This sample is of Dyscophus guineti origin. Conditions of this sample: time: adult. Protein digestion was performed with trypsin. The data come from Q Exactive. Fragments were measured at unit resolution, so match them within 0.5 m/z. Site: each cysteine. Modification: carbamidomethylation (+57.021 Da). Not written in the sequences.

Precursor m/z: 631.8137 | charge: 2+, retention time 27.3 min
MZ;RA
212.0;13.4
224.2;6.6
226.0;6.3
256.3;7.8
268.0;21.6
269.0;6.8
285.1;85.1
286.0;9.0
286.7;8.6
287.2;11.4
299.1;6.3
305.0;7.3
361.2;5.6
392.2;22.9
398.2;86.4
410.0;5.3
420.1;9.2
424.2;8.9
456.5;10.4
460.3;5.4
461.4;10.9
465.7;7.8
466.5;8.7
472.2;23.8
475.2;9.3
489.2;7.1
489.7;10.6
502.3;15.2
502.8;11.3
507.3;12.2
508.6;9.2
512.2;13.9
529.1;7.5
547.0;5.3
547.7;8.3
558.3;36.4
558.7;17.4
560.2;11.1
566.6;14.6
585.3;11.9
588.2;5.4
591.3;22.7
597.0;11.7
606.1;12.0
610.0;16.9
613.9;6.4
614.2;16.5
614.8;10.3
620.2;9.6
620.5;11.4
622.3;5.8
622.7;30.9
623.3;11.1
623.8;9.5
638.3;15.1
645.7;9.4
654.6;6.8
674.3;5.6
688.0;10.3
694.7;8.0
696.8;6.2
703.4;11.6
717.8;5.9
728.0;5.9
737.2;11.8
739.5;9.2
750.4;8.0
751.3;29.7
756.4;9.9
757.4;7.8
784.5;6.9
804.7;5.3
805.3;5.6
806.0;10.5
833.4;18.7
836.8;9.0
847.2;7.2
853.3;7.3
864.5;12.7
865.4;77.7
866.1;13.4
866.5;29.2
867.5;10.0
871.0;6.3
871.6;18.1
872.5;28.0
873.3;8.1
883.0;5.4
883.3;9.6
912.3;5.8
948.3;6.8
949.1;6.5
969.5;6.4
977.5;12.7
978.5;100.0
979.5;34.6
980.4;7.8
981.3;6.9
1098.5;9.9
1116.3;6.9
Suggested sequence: FHINLMN(deam)SGTK
Posterior probability: 99%
Runners-up: none close
Mass error: +0.3 ppm
Backbone bonds with an ion: 7 of 10
Observed mass: 1261.613 Da
Assignments: 392.2 y4 | 507.3 y5 | 638.3 y6 | 751.3 y7 | 865.4 y8 | 978.5 y9 | 558.3 y10(2+) | 285.1 b2 | 398.2 b3 | 512.2 b4 | 756.4 b6 | 287.2 y3-18 | 489.2 y5-18 | 853.3 b7-18 | 1098.5 b10-18 or y10-17 | 622.7 precursor-18(2+) | 979.5 y9+i